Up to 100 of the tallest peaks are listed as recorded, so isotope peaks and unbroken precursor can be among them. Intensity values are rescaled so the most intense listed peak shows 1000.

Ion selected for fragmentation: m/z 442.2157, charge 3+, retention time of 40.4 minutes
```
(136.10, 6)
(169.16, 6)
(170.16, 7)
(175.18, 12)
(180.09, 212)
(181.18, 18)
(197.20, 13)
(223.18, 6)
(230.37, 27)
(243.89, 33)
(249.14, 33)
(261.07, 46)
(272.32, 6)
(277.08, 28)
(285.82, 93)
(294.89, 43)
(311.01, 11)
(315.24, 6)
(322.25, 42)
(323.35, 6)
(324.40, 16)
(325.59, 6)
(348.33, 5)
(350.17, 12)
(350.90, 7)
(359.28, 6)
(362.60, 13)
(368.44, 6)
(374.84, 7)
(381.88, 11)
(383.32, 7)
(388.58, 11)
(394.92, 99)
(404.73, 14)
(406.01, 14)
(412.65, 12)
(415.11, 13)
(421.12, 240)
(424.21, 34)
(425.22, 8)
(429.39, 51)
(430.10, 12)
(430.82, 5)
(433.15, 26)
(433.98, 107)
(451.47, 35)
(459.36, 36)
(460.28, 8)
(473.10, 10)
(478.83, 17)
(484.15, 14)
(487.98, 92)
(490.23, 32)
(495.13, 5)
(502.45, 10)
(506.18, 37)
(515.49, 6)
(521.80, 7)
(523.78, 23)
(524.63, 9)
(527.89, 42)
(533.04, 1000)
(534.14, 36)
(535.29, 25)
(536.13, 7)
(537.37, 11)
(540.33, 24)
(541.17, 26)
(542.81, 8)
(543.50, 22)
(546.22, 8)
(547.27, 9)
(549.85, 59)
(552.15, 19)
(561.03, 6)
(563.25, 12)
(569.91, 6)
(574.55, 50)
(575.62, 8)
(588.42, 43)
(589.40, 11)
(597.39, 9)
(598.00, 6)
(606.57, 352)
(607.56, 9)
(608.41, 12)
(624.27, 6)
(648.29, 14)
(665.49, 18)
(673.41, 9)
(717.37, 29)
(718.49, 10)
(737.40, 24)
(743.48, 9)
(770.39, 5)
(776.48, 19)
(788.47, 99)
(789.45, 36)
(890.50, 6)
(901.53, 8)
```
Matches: {"IM(ox)YLAEEHFR": 0.99}
Chemical formula: C60H89N15O17S
Precursor mass error: -2.2 ppm
Intensity explained: 56%
Bond coverage: 8 of 9
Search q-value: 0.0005
Measured neutral mass: 1323.625 Da
Matched peaks: [(230.37, "y3²⁺"), (261.07, "b2"), (285.82, "y4-H2O²⁺"), (322.25, "y2"), (394.92, "y6²⁺"), (424.21, "b3"), (425.22, "b3 iso1"), (433.98, "b7²⁺"), (451.47, "y7²⁺"), (459.36, "y3"), (460.28, "y3 iso1"), (533.04, "y8²⁺"), (588.42, "y4"), (589.40, "y4 iso1"), (606.57, "y9²⁺"), (717.37, "y5"), (718.49, "y5 iso1"), (737.40, "b6"), (788.47, "y6"), (789.45, "y6 iso1")]

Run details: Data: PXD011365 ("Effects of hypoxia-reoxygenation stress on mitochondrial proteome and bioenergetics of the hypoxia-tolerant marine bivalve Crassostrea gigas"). The biological material was derived from Magallana gigas. The digesting enzyme was trypsin. The spectra were recorded with CID fragmentation. Fragment masses are of low resolution, good to about 0.5 m/z.